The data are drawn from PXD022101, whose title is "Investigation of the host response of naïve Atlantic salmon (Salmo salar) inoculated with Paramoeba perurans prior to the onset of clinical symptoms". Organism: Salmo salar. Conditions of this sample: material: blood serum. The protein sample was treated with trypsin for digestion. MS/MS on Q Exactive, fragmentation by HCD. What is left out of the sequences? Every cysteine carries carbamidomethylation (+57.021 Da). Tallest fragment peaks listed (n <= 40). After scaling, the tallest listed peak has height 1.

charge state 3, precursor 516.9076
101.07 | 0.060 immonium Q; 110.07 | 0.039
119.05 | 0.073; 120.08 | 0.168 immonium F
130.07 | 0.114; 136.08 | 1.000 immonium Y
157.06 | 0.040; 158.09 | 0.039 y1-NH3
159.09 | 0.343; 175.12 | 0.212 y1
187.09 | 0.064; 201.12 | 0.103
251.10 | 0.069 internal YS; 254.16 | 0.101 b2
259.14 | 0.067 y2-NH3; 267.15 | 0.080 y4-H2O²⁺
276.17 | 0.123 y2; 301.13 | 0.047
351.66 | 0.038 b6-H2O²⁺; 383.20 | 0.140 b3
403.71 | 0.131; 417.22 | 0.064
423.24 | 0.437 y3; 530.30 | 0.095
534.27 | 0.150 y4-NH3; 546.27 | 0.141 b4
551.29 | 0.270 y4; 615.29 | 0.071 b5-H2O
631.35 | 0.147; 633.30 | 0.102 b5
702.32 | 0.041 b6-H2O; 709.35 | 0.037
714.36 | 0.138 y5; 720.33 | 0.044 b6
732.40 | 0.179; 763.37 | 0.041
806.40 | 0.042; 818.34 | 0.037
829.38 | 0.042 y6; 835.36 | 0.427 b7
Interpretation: RPEYSSDYQFTR
Assignment confidence: 0.99
Molecular formula: C68H97N19O23 | Calculated mass: 1547.7005 Da | Error: +0.3 ppm | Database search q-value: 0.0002 | Source protein: Alpha-2-macroglobulin isoform X1 (LOC106612540, A0ABM3FAX4) | Location: 443-454 | Species: Salmo salar
Probable second peptide in the scan: GGWTTIQNR, charge 2, m/z 516.77; its peaks: b3 301.13, y3 417.22, y4 530.30, y5 631.35, y6 732.40